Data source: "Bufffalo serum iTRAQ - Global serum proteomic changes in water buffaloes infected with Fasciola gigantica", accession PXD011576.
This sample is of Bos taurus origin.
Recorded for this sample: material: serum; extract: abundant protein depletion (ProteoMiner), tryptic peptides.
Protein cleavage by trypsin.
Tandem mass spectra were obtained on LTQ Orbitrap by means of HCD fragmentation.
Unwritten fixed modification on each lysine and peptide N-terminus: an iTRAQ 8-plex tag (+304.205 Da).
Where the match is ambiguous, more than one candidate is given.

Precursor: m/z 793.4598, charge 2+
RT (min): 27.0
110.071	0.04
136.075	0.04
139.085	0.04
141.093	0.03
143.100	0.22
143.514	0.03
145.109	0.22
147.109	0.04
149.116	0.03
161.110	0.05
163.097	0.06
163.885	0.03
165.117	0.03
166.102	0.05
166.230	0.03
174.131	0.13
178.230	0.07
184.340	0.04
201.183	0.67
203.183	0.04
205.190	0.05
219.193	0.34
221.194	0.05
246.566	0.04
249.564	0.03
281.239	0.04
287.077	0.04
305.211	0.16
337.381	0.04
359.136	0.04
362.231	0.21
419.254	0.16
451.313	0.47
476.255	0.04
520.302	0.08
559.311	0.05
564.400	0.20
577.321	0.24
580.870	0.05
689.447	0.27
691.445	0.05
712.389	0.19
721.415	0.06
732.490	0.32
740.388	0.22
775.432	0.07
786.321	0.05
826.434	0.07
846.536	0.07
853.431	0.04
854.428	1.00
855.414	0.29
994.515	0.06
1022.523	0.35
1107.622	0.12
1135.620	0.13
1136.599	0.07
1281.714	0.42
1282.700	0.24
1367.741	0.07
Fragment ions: 136.075 is immonium Y, 305.211 is cleaved tag, 419.254 is b1, 451.313 is y1, 520.302 is b2, 559.311 is b3-H2O, 564.400 is y2, 577.321 is b3, 712.389 is a4, 732.490 is y4, 740.388 is b4, 826.434 is a5, 846.536 is y5, 854.428 is b5, 1022.523 is b7
Match: NTGYNPALK
Assignment confidence: 99%
PTMs: only the fixed ones
Formula: C57[13C]14H116N18[15N]2O20
Calculated monoisotopic mass: 1584.9085 Da
Precursor error: -2.2 ppm
Intensity explained: 43%
Organism: Bos taurus
Observed mass: 1584.905 Da
Peptide ends: one end was not made by the enzyme